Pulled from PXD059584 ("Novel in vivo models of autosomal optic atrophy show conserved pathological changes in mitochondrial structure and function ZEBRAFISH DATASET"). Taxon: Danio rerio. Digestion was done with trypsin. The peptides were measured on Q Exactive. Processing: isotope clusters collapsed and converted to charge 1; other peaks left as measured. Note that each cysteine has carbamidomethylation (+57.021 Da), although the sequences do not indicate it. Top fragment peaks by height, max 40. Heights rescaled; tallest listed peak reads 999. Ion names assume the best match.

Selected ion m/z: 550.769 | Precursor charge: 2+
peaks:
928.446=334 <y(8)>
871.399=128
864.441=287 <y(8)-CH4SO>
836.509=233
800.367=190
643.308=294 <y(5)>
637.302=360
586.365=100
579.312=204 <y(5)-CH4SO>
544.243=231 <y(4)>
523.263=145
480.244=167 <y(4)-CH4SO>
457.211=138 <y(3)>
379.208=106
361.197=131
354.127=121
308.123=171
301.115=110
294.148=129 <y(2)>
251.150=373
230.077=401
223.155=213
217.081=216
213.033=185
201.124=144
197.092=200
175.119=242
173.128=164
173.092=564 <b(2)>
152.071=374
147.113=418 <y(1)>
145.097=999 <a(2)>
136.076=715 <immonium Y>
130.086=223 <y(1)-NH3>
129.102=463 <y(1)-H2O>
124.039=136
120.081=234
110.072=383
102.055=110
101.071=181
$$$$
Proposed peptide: TADGIVSYM(+15.99)K (99%)
Molecular formula: C47H77N11O17S
Bonds covered: 6 of 9
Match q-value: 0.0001
Source protein: Protein disulfide-isomerase (pdia7, Q6NXB9)
Residues: 112-121
Measured neutral mass: 1099.523 Da
Residues the ladder does not order: T1-A2, D3-I5